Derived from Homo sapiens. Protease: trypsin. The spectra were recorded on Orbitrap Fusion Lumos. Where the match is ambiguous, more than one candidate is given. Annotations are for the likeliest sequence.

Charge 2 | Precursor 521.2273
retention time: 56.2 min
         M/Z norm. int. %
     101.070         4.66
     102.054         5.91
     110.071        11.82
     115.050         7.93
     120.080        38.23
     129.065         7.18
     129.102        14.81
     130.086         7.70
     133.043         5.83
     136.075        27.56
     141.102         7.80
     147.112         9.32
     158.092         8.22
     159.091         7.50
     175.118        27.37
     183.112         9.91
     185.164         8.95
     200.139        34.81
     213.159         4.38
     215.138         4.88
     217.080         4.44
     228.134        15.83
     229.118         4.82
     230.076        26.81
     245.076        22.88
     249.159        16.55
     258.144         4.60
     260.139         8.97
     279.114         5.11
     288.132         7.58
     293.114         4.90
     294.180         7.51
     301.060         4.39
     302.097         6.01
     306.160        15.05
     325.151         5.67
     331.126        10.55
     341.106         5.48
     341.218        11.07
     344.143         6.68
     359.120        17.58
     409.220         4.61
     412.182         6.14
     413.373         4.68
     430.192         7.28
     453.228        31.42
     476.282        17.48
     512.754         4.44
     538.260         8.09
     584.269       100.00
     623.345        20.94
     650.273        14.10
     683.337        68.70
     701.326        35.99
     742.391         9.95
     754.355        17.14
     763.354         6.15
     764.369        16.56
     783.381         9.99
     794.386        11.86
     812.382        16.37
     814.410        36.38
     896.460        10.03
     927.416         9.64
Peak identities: y1 +R 175.118; y2 +M 306.160; y3 +F 453.228; y4 +M 584.269; y5 +V 683.337; y6 +E 812.382; b2 +GG 115.050; b3 +D 230.076; b4 +E 359.120; y1-NH3 158.092; b4-H2O 341.106; a4 331.126; int. GDE 302.097; int. DEV 344.143; imm(E) 102.054; imm(F) 120.080
Proposed peptide: GGDEVMFMR (99%)
Formula: C43H68N12O14S2
Precursor mass error: -1.8 ppm
Backbone bonds with an ion: 7 of 8
From protein: Translocation protein SEC63 homolog (SEC63, Q9UGP8)
Position in protein: 136-144
Neutral mass: 1040.440 Da
Order taken from the database: none
Another precursor seems to contribute: NLLYEYAR (2+, m/z 521.27): b2 228.134; b3 341.218; y3 409.220; y4 538.260; y5 701.326; y6 814.410